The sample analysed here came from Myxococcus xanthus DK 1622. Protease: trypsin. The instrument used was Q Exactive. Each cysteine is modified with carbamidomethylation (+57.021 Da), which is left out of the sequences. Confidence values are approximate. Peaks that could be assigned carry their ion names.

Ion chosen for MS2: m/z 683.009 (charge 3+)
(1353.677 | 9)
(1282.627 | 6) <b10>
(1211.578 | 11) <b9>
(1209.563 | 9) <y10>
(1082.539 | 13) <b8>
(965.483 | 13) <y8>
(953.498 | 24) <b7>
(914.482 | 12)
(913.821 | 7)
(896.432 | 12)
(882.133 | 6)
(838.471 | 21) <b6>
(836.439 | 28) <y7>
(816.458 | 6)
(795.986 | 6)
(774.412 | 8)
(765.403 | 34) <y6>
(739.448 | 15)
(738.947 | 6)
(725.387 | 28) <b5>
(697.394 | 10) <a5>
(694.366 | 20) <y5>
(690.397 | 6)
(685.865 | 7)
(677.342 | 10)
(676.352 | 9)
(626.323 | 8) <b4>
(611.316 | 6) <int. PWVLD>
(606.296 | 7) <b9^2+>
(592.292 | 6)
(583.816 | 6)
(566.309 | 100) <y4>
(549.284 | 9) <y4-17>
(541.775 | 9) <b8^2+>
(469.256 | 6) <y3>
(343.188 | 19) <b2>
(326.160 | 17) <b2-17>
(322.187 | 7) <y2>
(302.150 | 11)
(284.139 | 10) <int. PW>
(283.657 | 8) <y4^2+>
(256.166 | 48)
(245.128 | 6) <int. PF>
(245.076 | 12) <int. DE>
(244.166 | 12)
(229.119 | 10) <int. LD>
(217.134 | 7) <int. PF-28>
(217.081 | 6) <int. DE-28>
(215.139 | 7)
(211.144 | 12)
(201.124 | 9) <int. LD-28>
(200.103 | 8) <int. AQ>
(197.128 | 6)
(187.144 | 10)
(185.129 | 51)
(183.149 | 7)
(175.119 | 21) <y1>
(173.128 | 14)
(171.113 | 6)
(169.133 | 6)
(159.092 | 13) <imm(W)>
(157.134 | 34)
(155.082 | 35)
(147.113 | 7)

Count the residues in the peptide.
16 residues long.

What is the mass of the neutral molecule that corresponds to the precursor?
2046.005 Da = 3 × (m/z − 1.00728).

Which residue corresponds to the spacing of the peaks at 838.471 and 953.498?
That is a gap of 115.027, so it matches aspartate (D) (residue mass 115.027).

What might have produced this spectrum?
WRPWVLDEEAAQPFFR [99%]

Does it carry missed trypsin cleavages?
No missed cleavages.